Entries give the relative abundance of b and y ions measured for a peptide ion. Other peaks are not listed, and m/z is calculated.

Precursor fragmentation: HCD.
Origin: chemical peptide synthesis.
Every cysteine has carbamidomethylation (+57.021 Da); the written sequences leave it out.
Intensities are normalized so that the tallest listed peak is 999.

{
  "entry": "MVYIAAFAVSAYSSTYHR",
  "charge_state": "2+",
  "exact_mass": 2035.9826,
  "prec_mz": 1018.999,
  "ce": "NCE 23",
  "mz": [175.12,231.12,394.18,507.26,578.30,649.34,663.32,750.35,796.41,822.41,867.44,903.94,913.42,966.51,984.45,1053.54,1071.49,1170.55,1241.59,1388.66,1459.70,1530.73],
  "intensity": [197,60,259,108,179,397,108,317,429,100,424,95,454,562,397,89,999,480,547,356,202,108],
  "label": ["y1","b2","b3","b4","b5","b6","y5","y6","b7","y15++","b8","y16++","y7","b9","y8","b10","y9","y10","y11","y12","y13","y14"]
}

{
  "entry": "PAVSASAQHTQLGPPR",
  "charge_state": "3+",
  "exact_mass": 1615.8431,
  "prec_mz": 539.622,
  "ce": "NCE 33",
  "mz": [169.10,175.12,268.17,272.17,355.20,369.22,426.25,453.25,475.74,513.27,539.33,539.77,552.80,596.31,596.32,631.83,667.39,673.35,675.35,724.88,760.40,768.44,905.50,950.47,1033.55],
  "intensity": [999,170,179,43,35,194,318,136,39,39,240,219,64,271,271,140,222,42,564,354,222,412,288,62,129],
  "label": ["b2","y1","b3","y2","b4","y3","y4","y8++","b10++","b6","y5","b11++","y10++","b12++","y11++","y12++","y6","b14++","y13++","y14++","y15++","y7","y8","b10","y9"]
}

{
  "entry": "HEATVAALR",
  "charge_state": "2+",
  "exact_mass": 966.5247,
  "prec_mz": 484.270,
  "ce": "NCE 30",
  "mz": [175.12,267.11,288.20,338.15,359.24,397.21,430.28,439.19,529.35,538.26,609.30,630.39,680.34,701.43,793.42,830.47],
  "intensity": [152,558,9,52,28,14,97,13,68,12,28,224,40,999,11,738],
  "label": ["y1","b2","y2","b3","y3","b8++","y4","b4","y5","b5","b6","y6","b7","y7","b8","y8"]
}

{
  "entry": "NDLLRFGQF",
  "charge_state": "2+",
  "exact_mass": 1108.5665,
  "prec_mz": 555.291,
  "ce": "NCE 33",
  "mz": [166.09,230.08,294.14,343.16,351.17,456.25,498.23,612.35,654.34,759.41,767.42,816.44,880.50,944.49,995.53],
  "intensity": [392,652,48,352,27,18,23,198,484,38,999,143,621,210,152],
  "label": ["y1","b2","y2","b3","y3","b4","y4","b5","y5","b6","y6","b7","y7","b8","y8"]
}

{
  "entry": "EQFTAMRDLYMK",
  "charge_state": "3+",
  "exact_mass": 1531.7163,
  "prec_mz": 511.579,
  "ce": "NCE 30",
  "mz": [147.11,258.11,278.15,413.22,441.22,478.74,514.26,554.30,564.78,638.31,702.34,956.47,1027.51,1128.55],
  "intensity": [233,58,204,36,43,245,569,79,828,999,34,22,40,13],
  "label": ["y1","b2","y2","y6++","y3","y7++","y8++","y4","y9++","y10++","y11++","y7","y8","y9"]
}

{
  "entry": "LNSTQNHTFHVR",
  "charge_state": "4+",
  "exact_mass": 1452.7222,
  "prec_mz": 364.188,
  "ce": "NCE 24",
  "mz": [175.12,206.13,228.13,274.19,279.66,304.16,330.18,346.85,380.53,398.19,398.71,409.54,411.25,427.21,447.55,455.74,519.77,558.31,570.29,613.80,659.36,796.42,910.46],
  "intensity": [256,99,254,284,49,35,110,78,243,74,456,381,429,52,33,540,452,464,999,549,509,199,114],
  "label": ["y1","y3++","b2","y2","y4++","y7+++","y5++","y8+++","y9+++","b7++","y6++","y10+++","y3","b11+++","y11+++","y7++","y8++","y4","y9++","y10++","y5","y6","y7"]
}

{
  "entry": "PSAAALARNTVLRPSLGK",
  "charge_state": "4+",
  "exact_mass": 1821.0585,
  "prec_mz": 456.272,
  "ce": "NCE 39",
  "mz": [147.11,185.09,204.13,251.16,256.13,317.22,324.21,327.17,385.75,398.20,404.25,435.28,441.26,485.81,499.31,501.30,522.99,542.83,546.67,575.68,583.34,620.88,656.40,657.40,661.39,712.94,738.43,748.46,770.49,783.98,819.49,869.56,970.60,1084.65],
  "intensity": [295,377,342,34,113,71,23,50,20,38,27,12,11,11,64,183,107,16,71,49,17,33,237,96,99,352,39,825,150,999,134,49,38,51],
  "label": ["y1","b2","y2","y5++","b3","y3","y9+++","b4","y7++","b5","y4","y8++","b13+++","y9++","y14+++","y5","y15+++","y10++","y16+++","y17+++","b12++","y11++","y12++","y6","b13++","y13++","b8","y14++","y7","y15++","y16++","y8","y9","y10"]
}

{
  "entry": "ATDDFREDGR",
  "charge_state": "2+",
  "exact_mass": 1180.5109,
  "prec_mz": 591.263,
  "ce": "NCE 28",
  "mz": [173.09,175.12,232.14,288.12,316.66,347.17,390.19,403.15,447.71,476.21,505.22,550.21,555.74,706.32,779.38,835.36,950.39,1007.41],
  "intensity": [46,35,999,4,13,49,858,17,320,36,45,2,24,19,5,37,649,19],
  "label": ["b2","y1","y2","b3","y5++","y3","y6++","b4","y7++","y4","y8++","b5","y9++","b6","y6","b7","b8","b9"]
}